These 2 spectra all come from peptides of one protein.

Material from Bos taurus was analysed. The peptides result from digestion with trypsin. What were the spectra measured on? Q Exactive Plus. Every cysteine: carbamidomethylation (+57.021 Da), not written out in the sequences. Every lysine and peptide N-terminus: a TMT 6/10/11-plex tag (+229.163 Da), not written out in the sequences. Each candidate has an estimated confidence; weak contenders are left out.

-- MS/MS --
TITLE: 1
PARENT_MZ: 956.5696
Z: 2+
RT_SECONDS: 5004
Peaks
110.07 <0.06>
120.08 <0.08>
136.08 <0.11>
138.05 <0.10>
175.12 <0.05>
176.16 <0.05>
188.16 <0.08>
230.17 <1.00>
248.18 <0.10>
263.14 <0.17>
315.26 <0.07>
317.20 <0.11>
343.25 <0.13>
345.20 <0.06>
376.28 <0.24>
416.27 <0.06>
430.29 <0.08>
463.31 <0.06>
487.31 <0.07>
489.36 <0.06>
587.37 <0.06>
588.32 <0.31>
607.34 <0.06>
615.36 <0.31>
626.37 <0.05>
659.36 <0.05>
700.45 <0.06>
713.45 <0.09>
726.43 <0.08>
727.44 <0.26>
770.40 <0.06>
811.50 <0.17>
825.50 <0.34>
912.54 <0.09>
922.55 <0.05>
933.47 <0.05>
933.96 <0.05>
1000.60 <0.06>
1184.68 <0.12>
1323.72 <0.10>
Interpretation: LSGQLPSPSKPVPF 0.99
Fragment ions:
m/z 120.08: imm. F
m/z 230.17: tag ion
m/z 263.14: y2
m/z 315.26: a1
m/z 343.25: b1
m/z 430.29: b2
m/z 487.31: b3
m/z 587.37: a4
m/z 615.36: b4
m/z 727.44: b10^2
m/z 825.50: b6
m/z 912.54: b7
m/z 1000.60: y7
m/z 1184.68: y9

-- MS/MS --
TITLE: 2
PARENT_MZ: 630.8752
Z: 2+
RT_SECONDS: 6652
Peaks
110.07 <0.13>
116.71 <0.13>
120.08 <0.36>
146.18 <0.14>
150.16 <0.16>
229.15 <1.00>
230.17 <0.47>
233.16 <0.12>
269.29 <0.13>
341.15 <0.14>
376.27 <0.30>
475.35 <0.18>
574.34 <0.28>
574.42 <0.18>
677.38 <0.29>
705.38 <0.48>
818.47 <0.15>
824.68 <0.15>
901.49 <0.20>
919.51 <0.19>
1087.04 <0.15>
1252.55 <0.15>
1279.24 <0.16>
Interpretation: SLSGMLTLPL 0.99
Fragment ions:
m/z 229.15: y2
m/z 230.17: tag ion
m/z 574.34: b4
m/z 677.38: a5
m/z 705.38: b5
m/z 919.51: b7

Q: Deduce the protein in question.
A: Protein HP-20 homolog (Q2KIT0).

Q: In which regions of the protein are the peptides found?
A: LSGQLPSPSKPVPF (75-88), SLSGMLTLPL (151-160).

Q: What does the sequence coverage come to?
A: Residue count: 24 covered of 191 total (13%).